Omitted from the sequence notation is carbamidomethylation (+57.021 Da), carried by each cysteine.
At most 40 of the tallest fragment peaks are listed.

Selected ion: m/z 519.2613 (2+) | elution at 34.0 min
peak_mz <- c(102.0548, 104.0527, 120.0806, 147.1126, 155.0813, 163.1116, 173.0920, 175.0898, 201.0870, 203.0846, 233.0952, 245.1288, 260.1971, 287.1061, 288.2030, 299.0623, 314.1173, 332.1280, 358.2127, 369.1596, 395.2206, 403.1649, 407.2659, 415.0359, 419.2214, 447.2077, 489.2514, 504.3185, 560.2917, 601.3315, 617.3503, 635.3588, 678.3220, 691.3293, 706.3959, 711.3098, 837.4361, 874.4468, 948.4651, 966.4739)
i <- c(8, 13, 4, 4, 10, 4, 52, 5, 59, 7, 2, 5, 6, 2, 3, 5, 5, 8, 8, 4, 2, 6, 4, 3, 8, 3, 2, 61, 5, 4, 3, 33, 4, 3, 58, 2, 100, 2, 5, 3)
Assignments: y1+ +K = 147.1126 | y2+ +L = 260.1971 | y3+ +F = 407.2659 | y4+ +P = 504.3185 | y5+ +M = 635.3588 | y6+ +A = 706.3959 | y7+ +M = 837.4361 | y7++ = 419.2214 | y8+ +Q[+0.9840] = 966.4739 | b2+ +AQ[+0.9840] = 201.0870 | b3+ +M = 332.1280 | b4+ +A = 403.1649 | b3-H2O+ = 314.1173 | a2+ = 173.0920 | internal MA-CO = 175.0898 | internal MA = 203.0846 | internal PF = 245.1288 | internal PFL = 358.2127 | internal AMPF = 447.2077 | internal MPFL = 489.2514 | immonium M = 104.0527 | immonium F = 120.0806
Suggested sequence: AQ[+0.9840]MAMPFLK
Est. probability: 99%
Formula: C47H76N10O12S2
Calculated mass: 1036.5086 Da
Error: -0.5 ppm
Share of listed intensity explained: 87%
Bonds covered: 8 of 8
Source protein: Uncharacterized protein (FEAC_18960, A0A0D8FVY4)
Location: 554-562
Organism: Ferrimicrobium acidiphilum
Measured neutral mass: 1036.508 Da
Order taken from the database: none

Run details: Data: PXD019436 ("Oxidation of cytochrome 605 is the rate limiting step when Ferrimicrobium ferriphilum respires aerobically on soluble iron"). Material from Ferrimicrobium acidiphilum DSM 19497 was analysed. Conditions of this sample: strain: DSM 19497; material: cells. The peptides come from proteins digested with trypsin. The fragmentation method was HCD, and the measurements were made on Orbitrap Fusion.